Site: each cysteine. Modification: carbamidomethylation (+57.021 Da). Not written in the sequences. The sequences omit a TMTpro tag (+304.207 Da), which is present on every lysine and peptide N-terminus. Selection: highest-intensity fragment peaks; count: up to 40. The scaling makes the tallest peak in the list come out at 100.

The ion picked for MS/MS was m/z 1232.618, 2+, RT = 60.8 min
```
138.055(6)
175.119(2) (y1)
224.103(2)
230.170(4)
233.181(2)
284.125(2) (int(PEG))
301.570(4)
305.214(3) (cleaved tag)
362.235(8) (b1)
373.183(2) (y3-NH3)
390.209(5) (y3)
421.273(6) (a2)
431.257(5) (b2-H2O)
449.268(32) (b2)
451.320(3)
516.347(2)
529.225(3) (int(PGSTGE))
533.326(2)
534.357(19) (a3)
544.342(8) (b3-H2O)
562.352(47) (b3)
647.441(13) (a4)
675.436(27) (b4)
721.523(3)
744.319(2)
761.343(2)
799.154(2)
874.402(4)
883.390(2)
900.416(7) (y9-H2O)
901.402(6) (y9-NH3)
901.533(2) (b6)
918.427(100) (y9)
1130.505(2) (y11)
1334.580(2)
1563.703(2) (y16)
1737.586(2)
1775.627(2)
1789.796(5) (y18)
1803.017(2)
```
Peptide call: GSLIPEGATGFPDPGSTGENTR, probability 90%
PTMs: only the fixed ones
Bonds covered: 9 of 21
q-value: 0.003
Source protein: Dedicator of cytokinesis 11 (Dock11, A0A0G2JV16)
Taxon: Rattus norvegicus
Observed mass: 2463.221 Da

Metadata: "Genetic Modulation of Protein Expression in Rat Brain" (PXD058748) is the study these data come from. Biological source: Rattus norvegicus. Sample details: material: whole brain. The digesting enzyme was trypsin. Instrument used: Orbitrap Fusion. Fragmentation used: HCD.